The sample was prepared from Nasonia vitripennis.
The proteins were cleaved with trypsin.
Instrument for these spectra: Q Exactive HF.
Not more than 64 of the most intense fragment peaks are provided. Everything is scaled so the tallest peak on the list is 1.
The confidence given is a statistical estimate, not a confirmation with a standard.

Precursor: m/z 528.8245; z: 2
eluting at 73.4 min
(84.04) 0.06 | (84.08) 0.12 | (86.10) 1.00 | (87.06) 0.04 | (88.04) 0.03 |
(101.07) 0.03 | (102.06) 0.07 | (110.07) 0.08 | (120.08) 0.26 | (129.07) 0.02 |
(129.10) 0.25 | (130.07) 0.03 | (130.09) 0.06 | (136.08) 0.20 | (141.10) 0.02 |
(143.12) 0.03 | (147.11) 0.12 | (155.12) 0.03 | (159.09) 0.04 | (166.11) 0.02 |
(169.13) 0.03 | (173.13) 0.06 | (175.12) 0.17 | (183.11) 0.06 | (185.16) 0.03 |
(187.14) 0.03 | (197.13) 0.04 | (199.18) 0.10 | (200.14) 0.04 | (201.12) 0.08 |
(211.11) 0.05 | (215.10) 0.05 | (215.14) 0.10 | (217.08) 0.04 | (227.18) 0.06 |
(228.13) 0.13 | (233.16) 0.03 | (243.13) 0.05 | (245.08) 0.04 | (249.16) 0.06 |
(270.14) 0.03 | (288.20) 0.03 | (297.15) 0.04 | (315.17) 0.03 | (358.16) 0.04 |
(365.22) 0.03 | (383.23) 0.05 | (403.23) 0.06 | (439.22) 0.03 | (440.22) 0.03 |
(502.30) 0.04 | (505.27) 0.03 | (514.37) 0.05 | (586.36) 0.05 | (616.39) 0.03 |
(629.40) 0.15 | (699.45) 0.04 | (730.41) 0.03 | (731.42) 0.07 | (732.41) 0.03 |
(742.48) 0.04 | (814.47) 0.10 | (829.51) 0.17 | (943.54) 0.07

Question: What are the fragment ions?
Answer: [(175.12, "y1 +R"), (288.20, "y2 +I"), (514.37, "y4 +LL"), (629.40, "y5 +D"), (742.48, "y6 +I"), (829.51, "y7 +S"), (228.13, "b2 +LN"), (315.17, "b3 +S"), (211.11, "b2-NH3"), (297.15, "b3-H2O"), (200.14, "a2"), (86.10, "imm. L/I"), (87.06, "imm. N"), (88.04, "imm. D")]

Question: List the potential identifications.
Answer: LNSIDLLIR (prob. 99%)

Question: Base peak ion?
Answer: The ion observed at m/z 86.10 is imm. L/I. It represents the immonium ion of leucine or isoleucine.